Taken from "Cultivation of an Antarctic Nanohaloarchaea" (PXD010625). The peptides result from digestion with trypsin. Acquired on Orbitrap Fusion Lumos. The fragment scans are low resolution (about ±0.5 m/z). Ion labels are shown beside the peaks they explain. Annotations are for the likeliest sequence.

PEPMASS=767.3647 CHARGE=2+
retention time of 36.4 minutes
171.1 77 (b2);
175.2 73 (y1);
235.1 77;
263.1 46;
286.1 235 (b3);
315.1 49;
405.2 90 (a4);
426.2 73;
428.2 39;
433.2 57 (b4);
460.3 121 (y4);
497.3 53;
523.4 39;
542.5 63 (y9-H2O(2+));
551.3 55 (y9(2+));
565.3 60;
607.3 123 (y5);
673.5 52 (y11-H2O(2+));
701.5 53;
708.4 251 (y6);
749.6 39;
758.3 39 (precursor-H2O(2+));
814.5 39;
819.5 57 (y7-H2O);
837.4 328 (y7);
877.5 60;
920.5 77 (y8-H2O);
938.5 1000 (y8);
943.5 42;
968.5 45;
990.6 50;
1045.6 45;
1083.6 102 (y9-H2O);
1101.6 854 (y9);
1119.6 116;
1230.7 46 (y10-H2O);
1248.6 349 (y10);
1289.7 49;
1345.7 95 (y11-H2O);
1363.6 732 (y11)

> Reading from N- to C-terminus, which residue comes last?
Arginine (R).

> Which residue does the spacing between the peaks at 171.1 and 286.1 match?
gap=115.0; residue=aspartate (D); residue mass=115.0

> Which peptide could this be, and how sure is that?
AVDFYTETFGLDR [near certain, 99%]

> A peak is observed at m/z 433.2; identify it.
The ion observed at m/z 433.2 is b4. It represents the first 4 residues (AVDF), charge 1+.

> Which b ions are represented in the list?
b2, b3 and b4.

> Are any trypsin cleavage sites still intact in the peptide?
No missed cleavages.

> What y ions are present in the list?
y1, y4, y5, y6, y7, y8, y9, y10 and y11.